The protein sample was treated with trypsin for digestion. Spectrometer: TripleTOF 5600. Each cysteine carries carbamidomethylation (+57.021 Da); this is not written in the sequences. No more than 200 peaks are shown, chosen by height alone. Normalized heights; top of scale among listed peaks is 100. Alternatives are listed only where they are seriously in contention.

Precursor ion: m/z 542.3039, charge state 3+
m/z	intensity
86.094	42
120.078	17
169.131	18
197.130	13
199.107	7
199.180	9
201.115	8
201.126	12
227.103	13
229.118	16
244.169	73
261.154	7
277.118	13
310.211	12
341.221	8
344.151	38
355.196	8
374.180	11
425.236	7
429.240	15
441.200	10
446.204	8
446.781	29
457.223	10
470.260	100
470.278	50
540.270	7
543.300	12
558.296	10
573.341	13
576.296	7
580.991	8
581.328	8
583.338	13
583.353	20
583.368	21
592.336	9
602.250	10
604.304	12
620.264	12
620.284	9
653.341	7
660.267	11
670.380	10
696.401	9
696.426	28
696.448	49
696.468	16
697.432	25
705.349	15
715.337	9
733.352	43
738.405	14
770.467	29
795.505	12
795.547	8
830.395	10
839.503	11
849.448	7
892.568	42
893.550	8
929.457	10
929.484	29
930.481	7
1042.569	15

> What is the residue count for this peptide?
14 residues long.

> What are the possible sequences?
  LDDIFEPVLIPEPK: 0.99

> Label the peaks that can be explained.
m/z 470.260: y4
m/z 244.169: y2
m/z 733.352: b6
m/z 892.568: y8
m/z 86.094: Imm-L/I
m/z 344.151: b3
m/z 446.781: y8++
m/z 696.426: y6
m/z 697.432: y6 iso1
m/z 120.078: Imm-F
m/z 229.118: b2
m/z 705.349: a6
m/z 583.338: y5
m/z 277.118: internal FE
m/z 227.103: internal EP
m/z 197.130: internal PV
m/z 310.211: internal PVL
m/z 795.505: y7
m/z 201.126: a2
m/z 604.304: b5
m/z 457.223: b4
m/z 929.457: b8
m/z 830.395: b7
m/z 715.337: b6-H2O
m/z 355.196: y3-H2O
m/z 199.107: internal EP-CO